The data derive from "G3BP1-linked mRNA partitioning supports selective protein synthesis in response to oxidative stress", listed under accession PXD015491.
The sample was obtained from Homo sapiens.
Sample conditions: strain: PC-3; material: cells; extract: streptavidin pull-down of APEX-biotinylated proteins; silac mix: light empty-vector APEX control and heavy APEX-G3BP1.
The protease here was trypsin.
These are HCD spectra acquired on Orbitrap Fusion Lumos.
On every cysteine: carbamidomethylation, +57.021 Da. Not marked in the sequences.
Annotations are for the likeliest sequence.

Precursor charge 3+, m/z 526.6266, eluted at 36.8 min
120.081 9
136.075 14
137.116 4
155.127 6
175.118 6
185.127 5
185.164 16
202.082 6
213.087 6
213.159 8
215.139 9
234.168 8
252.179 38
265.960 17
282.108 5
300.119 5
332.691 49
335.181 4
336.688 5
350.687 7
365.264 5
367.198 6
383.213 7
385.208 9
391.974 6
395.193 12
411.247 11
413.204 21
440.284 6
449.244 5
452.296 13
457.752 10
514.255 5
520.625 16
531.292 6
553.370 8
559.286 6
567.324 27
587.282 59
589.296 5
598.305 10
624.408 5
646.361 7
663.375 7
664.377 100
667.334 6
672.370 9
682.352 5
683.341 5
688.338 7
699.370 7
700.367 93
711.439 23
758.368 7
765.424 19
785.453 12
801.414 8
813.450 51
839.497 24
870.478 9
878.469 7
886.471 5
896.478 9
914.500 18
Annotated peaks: y1 175.118, y6 765.424, b5 587.282, b6 700.367, b6^2+ 350.687, b7 813.450, b6-H2O 682.352, b6-NH3 683.341, a5 559.286, a6 672.370, a7 785.453, precursor-H2O^3+ 520.625, imm. F 120.081
Leading candidate: QNKESILEKFSVR, probability 65%
Precursor neutral mass: 1576.858 Da